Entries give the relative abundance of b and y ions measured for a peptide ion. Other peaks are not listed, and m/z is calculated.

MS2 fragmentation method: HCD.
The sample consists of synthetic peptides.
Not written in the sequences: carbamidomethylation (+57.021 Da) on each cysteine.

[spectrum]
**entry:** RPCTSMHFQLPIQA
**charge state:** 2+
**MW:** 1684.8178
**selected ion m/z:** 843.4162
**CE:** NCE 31
         m/z       I(rel)          Ion
     218.114         0.23           y2
     254.161         0.01           b2
     331.198         0.03           y3
     414.192         0.01           b3
     428.250         0.30           y4
     435.689         0.30        b7^2+
     509.223         0.27        b8^2+
     515.240         0.01           b4
     541.334         0.07           y5
     573.253         1.00        b9^2+
     602.271         0.01           b5
     629.795         0.55       b10^2+
     678.321         0.11       b11^2+
     733.312         0.11           b6
     734.863         0.10       b12^2+
     798.892         0.04       b13^2+
     870.371         0.15           b7
     953.520         0.01           y8
    1017.439         0.11           b8
    1145.498         0.17           b9
    1258.582         0.43          b10
    1468.719         0.03          b12

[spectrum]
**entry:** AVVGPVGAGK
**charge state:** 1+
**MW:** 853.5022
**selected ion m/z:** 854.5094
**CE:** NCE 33
         m/z       I(rel)          Ion
     147.113         0.02           y1
     171.113         0.08           b2
     204.134         0.08           y2
     270.181         0.04           b3
     275.171         0.12           y3
     327.203         0.09           b4
     332.193         0.70           y4
     424.255         0.15           b5
     431.261         0.04           y5
     523.324         0.08           b6
     528.314         0.57           y6
     580.345         0.10           b7
     585.336         1.00           y7
     651.382         0.10           b8
     684.404         0.48           y8
     708.404         0.03           b9
     783.472         0.03           y9

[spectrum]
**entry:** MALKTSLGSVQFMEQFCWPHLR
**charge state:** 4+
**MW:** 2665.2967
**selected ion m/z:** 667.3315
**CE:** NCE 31
         m/z       I(rel)          Ion
     175.119         0.20           y1
     203.085         0.17           b2
     261.661         0.03        y4^2+
     288.203         0.12           y2
     316.169         0.05           b3
     354.701         0.02        y5^2+
     425.262         0.13           y3
     434.716         0.05        y6^2+
     445.244         0.03        b9^2+
     468.550         0.03       y10^3+
     508.250         0.08        y7^2+
     522.315         1.00           y4
     545.312         0.04           b5
     558.808         0.07       b11^2+
     572.279         0.09        y8^2+
     632.342         0.08       b12^2+
     632.344         0.08           b6
     636.801         0.12        y9^2+
     702.321         0.22       y10^2+
     708.394         0.33           y5
     745.428         0.04           b7
     762.383         0.03       b14^2+
     775.855         0.25       y11^2+
     802.449         0.07           b8
     839.885         0.08       y12^2+
     868.425         0.37           y6
     889.481         0.29           b9
     988.550         0.10          b10
    1015.493         0.31           y7
    1116.608         0.07          b11
    1143.552         0.16           y8
    1272.594         0.13           y9
    1403.635         0.05          y10
    1550.703         0.03          y11